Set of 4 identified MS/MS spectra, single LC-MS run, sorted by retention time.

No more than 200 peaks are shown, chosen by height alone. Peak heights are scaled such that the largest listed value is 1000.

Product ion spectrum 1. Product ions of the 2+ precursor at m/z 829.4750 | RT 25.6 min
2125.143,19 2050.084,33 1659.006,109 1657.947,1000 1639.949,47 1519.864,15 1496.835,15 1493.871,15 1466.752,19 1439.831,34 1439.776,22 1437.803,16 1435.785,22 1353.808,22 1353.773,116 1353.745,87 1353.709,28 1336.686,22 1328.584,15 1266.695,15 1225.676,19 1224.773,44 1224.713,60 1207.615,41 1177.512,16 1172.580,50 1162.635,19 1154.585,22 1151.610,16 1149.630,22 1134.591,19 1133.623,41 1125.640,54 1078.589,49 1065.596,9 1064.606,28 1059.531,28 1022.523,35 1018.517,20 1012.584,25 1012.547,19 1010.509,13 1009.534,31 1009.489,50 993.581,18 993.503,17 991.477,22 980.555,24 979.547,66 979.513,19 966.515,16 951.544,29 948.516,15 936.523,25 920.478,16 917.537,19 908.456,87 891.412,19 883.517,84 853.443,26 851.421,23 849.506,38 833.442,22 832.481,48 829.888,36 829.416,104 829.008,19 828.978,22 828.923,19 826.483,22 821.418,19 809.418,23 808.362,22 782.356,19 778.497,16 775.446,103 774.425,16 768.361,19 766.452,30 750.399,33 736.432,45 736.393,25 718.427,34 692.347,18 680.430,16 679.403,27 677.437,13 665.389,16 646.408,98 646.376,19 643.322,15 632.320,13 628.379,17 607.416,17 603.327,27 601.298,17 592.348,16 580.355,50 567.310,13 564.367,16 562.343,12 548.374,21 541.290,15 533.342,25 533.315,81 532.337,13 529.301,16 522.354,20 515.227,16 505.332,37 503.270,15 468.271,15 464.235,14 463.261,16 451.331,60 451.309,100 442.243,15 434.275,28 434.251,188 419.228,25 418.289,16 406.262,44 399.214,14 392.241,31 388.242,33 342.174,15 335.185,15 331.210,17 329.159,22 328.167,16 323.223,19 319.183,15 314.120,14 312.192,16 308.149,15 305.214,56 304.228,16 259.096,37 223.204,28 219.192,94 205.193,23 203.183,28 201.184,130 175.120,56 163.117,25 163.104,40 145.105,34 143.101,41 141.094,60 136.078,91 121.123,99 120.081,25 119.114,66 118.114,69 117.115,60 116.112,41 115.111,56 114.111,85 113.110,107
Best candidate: [iTRAQ8plex]-EVIEGFVEK[iTRAQ8plex] (confidence 99%)
Monoisotopic mass: 1656.9548 Da; Precursor error: -11.7 ppm; Residues the ladder does not order: none
Fragment annotation: 113.110 -> tag reporter | 114.111 -> tag reporter | 115.111 -> tag reporter | 116.112 -> tag reporter | 117.115 -> tag reporter | 118.114 -> tag reporter | 119.114 -> tag reporter | 406.262 -> a1+ | 434.251 -> b1+ | 451.309 -> y1+ | 505.332 -> a2+ | 533.315 -> b2+ | 562.343 -> y2-H2O+ | 580.355 -> y2+ | 646.408 -> b3+ | 775.446 -> b4+ | 826.483 -> y4+ | 832.481 -> b5+ | 883.517 -> y5+ | 951.544 -> a6+ | 979.547 -> b6+ | 980.555 -> b6+ isotope | 1012.547 -> y6+ | 1078.589 -> b7+ | 1125.640 -> y7+ | 1224.713 -> y8+ | 1657.947 -> p+

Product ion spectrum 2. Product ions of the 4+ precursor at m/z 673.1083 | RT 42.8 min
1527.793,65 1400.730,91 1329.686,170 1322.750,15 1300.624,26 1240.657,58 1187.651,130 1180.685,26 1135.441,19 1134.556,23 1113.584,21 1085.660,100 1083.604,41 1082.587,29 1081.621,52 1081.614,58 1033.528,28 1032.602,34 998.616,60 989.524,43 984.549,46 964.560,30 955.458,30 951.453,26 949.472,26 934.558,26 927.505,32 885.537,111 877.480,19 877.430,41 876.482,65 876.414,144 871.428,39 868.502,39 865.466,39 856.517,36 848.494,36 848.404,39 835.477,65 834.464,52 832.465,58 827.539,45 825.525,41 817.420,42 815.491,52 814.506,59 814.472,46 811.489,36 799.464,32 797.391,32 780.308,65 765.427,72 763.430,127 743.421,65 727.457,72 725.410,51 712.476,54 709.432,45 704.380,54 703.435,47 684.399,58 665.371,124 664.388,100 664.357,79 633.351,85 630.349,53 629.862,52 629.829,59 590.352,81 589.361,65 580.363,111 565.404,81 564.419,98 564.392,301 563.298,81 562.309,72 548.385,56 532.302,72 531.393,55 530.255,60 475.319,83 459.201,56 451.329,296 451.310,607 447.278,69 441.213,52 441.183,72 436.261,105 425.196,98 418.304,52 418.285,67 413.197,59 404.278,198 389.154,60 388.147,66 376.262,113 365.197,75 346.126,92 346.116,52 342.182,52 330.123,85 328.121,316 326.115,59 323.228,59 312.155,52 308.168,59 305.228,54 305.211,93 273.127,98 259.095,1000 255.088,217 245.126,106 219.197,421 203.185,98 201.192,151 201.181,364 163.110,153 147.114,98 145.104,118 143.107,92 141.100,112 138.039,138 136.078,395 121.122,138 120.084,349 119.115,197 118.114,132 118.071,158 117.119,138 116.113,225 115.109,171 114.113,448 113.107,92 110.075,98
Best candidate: [iTRAQ8plex]-LEHLGEFGAAAAGAYALYEK[iTRAQ8plex] (confidence 90%)
Monoisotopic mass: 2688.4373 Da; Precursor error: -12.3 ppm; Residues the ladder does not order: E2-H3, L4-G8, A12-A16
Fragment annotation: 113.107 -> tag reporter | 114.113 -> tag reporter | 115.109 -> tag reporter | 116.113 -> tag reporter | 117.119 -> tag reporter | 118.114 -> tag reporter | 119.115 -> tag reporter | 121.122 -> tag reporter | 136.078 -> imm(Y) | 305.211 -> tag ion | 418.304 -> b1+ | 451.310 -> y1+ | 580.363 -> y2+ | 629.829 -> b9++ | 665.371 -> b10++ | 684.399 -> b3+ | 725.410 -> y3-H2O+ | 743.421 -> y3+ | 856.517 -> y4+ | 1187.651 -> b8+ | 1240.657 -> b9-H2O+ | 1329.686 -> b10+ | 1400.730 -> b11+

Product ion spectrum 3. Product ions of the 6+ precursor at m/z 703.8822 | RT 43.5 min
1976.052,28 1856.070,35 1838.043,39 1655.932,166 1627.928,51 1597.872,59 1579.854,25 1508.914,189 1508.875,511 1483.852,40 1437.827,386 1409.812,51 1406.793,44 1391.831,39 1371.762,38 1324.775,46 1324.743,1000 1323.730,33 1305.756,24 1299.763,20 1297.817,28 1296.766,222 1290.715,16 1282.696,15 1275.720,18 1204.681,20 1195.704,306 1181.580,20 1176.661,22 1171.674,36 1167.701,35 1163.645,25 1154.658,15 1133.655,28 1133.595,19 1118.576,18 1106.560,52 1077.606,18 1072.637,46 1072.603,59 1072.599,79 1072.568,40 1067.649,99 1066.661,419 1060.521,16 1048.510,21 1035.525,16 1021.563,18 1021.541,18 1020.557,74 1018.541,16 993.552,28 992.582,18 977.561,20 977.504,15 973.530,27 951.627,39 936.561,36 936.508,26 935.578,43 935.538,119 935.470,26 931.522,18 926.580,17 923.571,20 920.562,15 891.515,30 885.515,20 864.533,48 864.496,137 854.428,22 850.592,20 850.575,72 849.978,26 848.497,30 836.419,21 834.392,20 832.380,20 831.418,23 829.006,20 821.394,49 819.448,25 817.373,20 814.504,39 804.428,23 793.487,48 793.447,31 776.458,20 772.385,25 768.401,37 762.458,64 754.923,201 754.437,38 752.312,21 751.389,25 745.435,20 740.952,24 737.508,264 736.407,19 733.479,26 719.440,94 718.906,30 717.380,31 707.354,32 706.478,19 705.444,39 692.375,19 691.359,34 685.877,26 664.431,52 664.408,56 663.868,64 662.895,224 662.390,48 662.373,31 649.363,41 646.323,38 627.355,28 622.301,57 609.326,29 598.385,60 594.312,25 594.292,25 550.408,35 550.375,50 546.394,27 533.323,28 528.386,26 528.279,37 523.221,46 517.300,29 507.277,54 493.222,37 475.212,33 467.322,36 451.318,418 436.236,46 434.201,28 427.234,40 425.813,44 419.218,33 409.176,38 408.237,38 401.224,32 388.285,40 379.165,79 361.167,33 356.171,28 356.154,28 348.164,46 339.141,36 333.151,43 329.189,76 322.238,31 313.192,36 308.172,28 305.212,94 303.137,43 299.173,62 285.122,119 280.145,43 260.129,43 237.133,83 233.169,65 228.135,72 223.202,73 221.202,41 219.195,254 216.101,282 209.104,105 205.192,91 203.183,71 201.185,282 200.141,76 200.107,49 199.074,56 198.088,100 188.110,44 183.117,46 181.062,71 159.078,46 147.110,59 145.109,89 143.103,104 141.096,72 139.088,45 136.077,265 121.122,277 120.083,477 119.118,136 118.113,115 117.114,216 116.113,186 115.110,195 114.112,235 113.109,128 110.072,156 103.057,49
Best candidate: [iTRAQ8plex]-K[iTRAQ8plex]LTDEEIAFISQSATNYTNLAQVHAAENVK[iTRAQ8plex] (confidence 99%)
Monoisotopic mass: 4217.2736 Da; Precursor error: -5.7 ppm; From protein: Gamma carbonic anhydrase 1 (Ahy_B06g086132, A0A444YWV3); Position in protein: 191-220; Residues the ladder does not order: I10-S11, Q12-T15, N16-Y17, A21-Q22
Fragment annotation: 110.072 -> imm(H) | 113.109 -> tag reporter | 114.112 -> tag reporter | 115.110 -> tag reporter | 116.113 -> tag reporter | 117.114 -> tag reporter | 118.113 -> tag reporter | 119.118 -> tag reporter | 121.122 -> tag reporter | 136.077 -> imm(Y) | 228.135 -> NL internal | 237.133 -> VH internal | 305.212 -> tag ion | 308.172 -> VHA internal | 451.318 -> y1+ | 467.322 -> b3-H2O++ | 528.279 -> y7-NH3++ | 550.375 -> y2+ | 662.895 -> b6++ | 664.431 -> y3+ | 685.877 -> y10++ | 737.508 -> b1+ | 754.923 -> b8++ | 793.487 -> y4+ | 849.978 -> y13++ | 850.592 -> b2+ | 864.496 -> y5+ | 935.538 -> y6+ | 951.627 -> b3+ | 1066.661 -> b4+ | 1072.603 -> y7+ | 1154.658 -> y8-NH3+ | 1171.674 -> y8+ | 1195.704 -> b5+ | 1282.696 -> y9-NH3+ | 1324.743 -> b6+ | 1437.827 -> b7+ | 1483.852 -> y11+ | 1508.875 -> b8+ | 1579.854 -> y12-H2O+ | 1597.872 -> y12+ | 1627.928 -> a9+ | 1655.932 -> b9+ | 1838.043 -> b11-H2O+ | 1856.070 -> b11+ | 1976.052 -> y15+

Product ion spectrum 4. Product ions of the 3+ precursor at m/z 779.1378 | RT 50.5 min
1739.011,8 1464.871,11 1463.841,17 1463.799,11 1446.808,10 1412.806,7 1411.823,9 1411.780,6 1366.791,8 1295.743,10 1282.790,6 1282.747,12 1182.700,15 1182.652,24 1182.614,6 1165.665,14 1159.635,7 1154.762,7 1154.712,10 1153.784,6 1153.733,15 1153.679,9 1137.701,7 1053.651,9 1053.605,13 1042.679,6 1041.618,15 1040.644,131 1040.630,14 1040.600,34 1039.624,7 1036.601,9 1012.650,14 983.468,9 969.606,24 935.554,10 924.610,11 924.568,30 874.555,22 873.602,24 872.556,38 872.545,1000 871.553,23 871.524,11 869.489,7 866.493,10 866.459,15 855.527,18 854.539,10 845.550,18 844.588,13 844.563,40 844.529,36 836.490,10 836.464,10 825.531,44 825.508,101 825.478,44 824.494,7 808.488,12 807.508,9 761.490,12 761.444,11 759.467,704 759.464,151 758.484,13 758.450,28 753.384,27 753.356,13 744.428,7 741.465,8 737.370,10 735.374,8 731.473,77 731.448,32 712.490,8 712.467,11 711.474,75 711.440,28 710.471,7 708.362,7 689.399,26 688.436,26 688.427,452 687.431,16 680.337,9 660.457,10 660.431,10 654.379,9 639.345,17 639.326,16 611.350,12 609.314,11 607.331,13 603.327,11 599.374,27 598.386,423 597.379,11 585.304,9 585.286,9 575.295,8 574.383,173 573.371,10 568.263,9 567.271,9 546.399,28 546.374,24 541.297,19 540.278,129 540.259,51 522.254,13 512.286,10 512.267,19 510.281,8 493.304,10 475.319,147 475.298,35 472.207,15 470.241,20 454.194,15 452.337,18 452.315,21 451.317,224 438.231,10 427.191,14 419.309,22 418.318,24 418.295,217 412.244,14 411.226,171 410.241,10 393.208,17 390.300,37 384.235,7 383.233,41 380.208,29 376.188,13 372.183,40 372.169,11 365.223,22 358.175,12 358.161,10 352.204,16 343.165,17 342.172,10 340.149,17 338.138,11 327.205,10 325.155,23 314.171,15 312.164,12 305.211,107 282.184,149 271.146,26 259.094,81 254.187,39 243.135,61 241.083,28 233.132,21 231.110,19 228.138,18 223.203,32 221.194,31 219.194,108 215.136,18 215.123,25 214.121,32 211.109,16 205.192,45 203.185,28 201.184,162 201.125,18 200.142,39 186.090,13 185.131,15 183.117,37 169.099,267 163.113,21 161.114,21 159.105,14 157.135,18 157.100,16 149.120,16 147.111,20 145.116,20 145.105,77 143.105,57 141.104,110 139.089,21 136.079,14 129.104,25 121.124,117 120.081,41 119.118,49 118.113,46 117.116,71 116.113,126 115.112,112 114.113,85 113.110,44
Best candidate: [iTRAQ8plex]-IGVNAIPAIEEVNIFK[iTRAQ8plex] (confidence 99%)
Monoisotopic mass: 2334.3772 Da; Precursor error: +6.1 ppm; Residues the ladder does not order: none
Fragment annotation: 113.110 -> tag reporter | 114.113 -> tag reporter | 115.112 -> tag reporter | 116.113 -> tag reporter | 117.116 -> tag reporter | 118.113 -> tag reporter | 119.118 -> tag reporter | 305.211 -> tag ion | 314.171 -> AIE internal | 327.205 -> VNI internal | 340.149 -> EEV-H2O internal | 358.161 -> EEV internal | 390.300 -> a1+ | 411.226 -> PAIE internal | 418.295 -> b1+ | 451.317 -> y1+ | 475.319 -> b2+ | 546.399 -> a3+ | 574.383 -> b3+ | 598.386 -> y2+ | 660.431 -> a4+ | 688.427 -> b4+ | 711.474 -> y3+ | 731.473 -> a5+ | 741.465 -> b5-H2O+ | 759.467 -> b5+ | 807.508 -> y4-H2O+ | 808.488 -> y4-NH3+ | 824.494 -> y12++ | 825.508 -> y4+ | 854.539 -> b6-H2O+ | 855.527 -> b6-NH3+ | 872.556 -> b6+ | 924.568 -> y5+ | 969.606 -> b7+ | 1012.650 -> a8+ | 1036.601 -> y6-NH3+ | 1040.644 -> b8+ | 1053.605 -> y6+ | 1153.733 -> b9+ | 1182.652 -> y7+ | 1282.747 -> b10+ | 1295.743 -> y8+ | 1366.791 -> y9+ | 1411.823 -> b11+ | 1446.808 -> y10-NH3+ | 1463.841 -> y10+

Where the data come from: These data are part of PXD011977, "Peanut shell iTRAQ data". The sample under study is from Arachis hypogaea. Sample details: run type: fraction series; material: shell; extract: high-pH reversed-phase peptide fraction; itraq channels: mixed treatment conditions. The digesting enzyme was trypsin. The instrument used was TripleTOF 5600.